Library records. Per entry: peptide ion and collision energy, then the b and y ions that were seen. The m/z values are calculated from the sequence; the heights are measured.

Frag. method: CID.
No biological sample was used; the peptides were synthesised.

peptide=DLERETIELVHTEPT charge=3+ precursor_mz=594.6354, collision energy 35
  217.118	7 y2
  229.118	1 b2
  292.637	1 y5(2+)
  322.156	1 b5(2+)
  342.172	1 y6(2+)
  346.161	1 y3
  358.161	1 b3
  372.680	1 b6(2+)
  398.714	1 y7(2+)
  429.222	2 b7(2+)
  447.209	1 y4
  463.235	1 y8(2+)
  493.743	3 b8(2+)
  514.262	1 b4
  519.777	1 y9(2+)
  550.285	9 b9(2+)
  570.301	1 y10(2+)
  584.267	1 y5
  599.819	1 b10(2+)
  643.305	1 b5
  668.349	4 b11(2+)
  683.336	1 y6
  712.873	1 y12(2+)
  718.873	1 b12(2+)
  744.352	2 b6
  777.394	1 y13(2+)
  783.394	100 b13(2+)
  796.420	1 y7
  831.920	1 b14(2+)
  833.936	1 y14(2+)
  857.436	2 b7
  925.463	1 y8
  986.479	3 b8
  1038.547	1 y9
  1099.563	1 b9
  1198.631	1 b10

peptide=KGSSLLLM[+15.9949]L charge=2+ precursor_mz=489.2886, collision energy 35
  186.124	1 b2
  273.156	1 b3
  279.137	26 y2
  293.682	1 b6(2+)
  350.224	3 b7(2+)
  360.188	1 b4
  392.221	25 y3
  423.741	100 b8(2+)
  473.272	9 b5
  505.305	6 y4
  586.356	24 b6
  618.390	1 y5
  699.440	49 b7
  705.422	1 y6
  792.454	1 y7
  846.475	37 b8
  849.475	1 y8

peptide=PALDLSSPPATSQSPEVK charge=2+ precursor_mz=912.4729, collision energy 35
  282.181	1 b3
  375.224	1 y3
  397.208	10 b4
  472.277	5 y4
  510.292	6 b5
  522.272	1 y10(2+)
  559.309	4 y5
  570.798	2 y11(2+)
  597.324	5 b6
  614.314	1 y12(2+)
  684.356	14 b7
  687.367	1 y6
  714.372	1 y14(2+)
  774.399	6 y7
  781.409	2 b8
  828.428	1 y16(2+)
  863.947	1 y17(2+)
  875.447	5 y8
  878.462	1 b9
  946.484	1 y9
  949.499	2 b10
  1043.537	7 y10
  1050.547	3 b11
  1137.579	1 b12
  1140.589	100 y11
  1227.622	25 y12
  1265.637	3 b13
  1314.654	21 y13
  1352.669	5 b14
  1427.738	6 y14
  1449.722	1 b15
  1542.765	3 y15
  1578.765	1 b16
  1655.849	1 y16
  1677.833	2 b17
  1726.886	1 y17

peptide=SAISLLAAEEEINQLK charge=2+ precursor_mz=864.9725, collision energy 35
  260.197	8 y2
  272.160	1 b3
  359.193	1 b4
  388.255	19 y3
  472.277	10 b5
  501.759	1 y8(2+)
  502.298	100 y4
  572.796	1 y10(2+)
  585.361	21 b6
  615.382	33 y5
  629.338	1 y11(2+)
  656.398	32 b7
  727.435	37 b8
  729.396	8 y13(2+)
  744.425	41 y6
  785.938	1 y14(2+)
  821.457	1 y15(2+)
  856.477	49 b9
  873.468	37 y7
  985.520	39 b10
  1002.510	70 y8
  1073.547	75 y9
  1114.563	54 b11
  1144.584	66 y10
  1227.647	89 b12
  1257.668	27 y11
  1341.690	30 b13
  1370.753	2 y12
  1457.785	2 y13
  1469.748	37 b14
  1570.869	1 y14
  1582.832	58 b15